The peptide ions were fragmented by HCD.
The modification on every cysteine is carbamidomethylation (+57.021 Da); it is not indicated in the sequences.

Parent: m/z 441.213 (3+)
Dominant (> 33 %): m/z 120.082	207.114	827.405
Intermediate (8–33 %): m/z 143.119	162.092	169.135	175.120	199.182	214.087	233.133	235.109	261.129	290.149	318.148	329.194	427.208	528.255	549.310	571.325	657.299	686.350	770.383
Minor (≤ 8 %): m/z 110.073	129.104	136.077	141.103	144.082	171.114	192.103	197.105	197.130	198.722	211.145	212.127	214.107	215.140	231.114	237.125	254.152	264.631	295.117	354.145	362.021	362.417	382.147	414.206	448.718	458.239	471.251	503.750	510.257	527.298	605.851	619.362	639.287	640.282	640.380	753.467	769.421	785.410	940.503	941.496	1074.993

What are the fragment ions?
175.120 (y1 +R), 290.149 (y2 +D), 427.208 (y3 +H), 214.107 (y3++), 528.255 (y4 +T), 264.631 (y4++), 657.299 (y5 +E), 770.383 (y6 +L), 827.405 (y7 +G), 414.206 (y7++), 235.109 (b2 +SF), 382.147 (b3 +M(+15.99)), 639.287 (y5-H2O), 318.148 (b3-CH4SO), 207.114 (a2), 143.119 (internal LG-CO), 171.114 (internal LG), 233.133 (internal M(+15.99)L-CO), 261.129 (internal M(+15.99)L), 354.145 (internal THD), 110.073 (imm(H)), 120.082 (imm(F))

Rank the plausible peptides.
SFM(+15.99)LGLETHDR (confidence 99%)

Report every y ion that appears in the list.
y1, y2, y3, y4, y5, y6 and y7.

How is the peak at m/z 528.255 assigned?
You are looking at y4 at m/z 528.255, which corresponds to the last 4 residues (THDR), charge 1+.

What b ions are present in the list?
b2 and b3.

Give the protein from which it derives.
COP9 signalosome complex subunit 5 (COPS5, Q92905), residues 284 to 294.